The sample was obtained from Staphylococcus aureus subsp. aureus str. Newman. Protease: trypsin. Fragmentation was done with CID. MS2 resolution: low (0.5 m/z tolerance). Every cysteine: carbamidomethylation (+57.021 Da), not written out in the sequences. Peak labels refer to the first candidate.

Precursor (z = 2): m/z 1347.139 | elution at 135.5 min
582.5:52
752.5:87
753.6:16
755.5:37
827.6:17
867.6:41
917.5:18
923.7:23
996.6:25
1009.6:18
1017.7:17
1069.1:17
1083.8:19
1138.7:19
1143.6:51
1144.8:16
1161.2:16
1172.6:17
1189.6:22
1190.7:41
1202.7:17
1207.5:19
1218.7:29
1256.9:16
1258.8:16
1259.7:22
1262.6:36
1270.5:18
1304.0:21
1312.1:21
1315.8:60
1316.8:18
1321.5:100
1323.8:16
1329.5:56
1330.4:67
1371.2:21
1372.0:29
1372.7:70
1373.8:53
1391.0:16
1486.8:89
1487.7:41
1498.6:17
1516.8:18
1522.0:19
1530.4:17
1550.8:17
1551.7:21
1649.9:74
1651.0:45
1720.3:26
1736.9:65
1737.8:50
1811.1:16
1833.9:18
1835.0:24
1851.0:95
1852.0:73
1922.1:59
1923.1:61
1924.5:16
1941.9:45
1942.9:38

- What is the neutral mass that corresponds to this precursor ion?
  2692.263 Da, obtained as 2 × (m/z − 1.00728).

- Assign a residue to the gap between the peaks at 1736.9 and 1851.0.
  The gap is 114.1, which matches asparagine (N), residue mass 114.0.

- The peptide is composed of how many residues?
  Peptide length = 25 residues.

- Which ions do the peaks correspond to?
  {"y5+": 582.5, "y7+": 752.5, "y7+ isotope": 753.6, "b7-NH3+": 755.5, "y8+": 867.6, "y9+": 996.6, "y10+": 1143.6, "y10+ isotope": 1144.8, "b11-H2O+": 1189.6, "b11-NH3+": 1190.7, "b11+": 1207.5, "y11+": 1258.8, "y23++": 1262.6, "y12+": 1315.8, "y12+ isotope": 1316.8, "y13+": 1372.7, "y13+ isotope": 1373.8, "y14+": 1486.8, "y14+ isotope": 1487.7, "b15+": 1550.8, "b15+ isotope": 1551.7, "y15+": 1649.9, "y15+ isotope": 1651.0, "y16+": 1736.9, "y16+ isotope": 1737.8, "y17-NH3+": 1833.9, "y17-NH3+ isotope": 1835.0, "y17+": 1851.0, "y17+ isotope": 1852.0, "y18+": 1922.1, "y18+ isotope": 1923.1, "b18+": 1941.9, "b18+ isotope": 1942.9}

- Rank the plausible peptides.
  GLLQDNMANSYNGGDFEDGLLNLSK[Label:13C(6)15N(2)]
Est. probability: 99%

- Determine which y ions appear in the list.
  y5, y7, y8, y9, y10, y11, y12, y13, y14, y15, y16, y17, y18 and y23.

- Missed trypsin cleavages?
  The peptide contains none.

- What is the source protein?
  CamS sex pheromone cAM373 (camS, A0A0H3KHJ9), residues 67 to 91.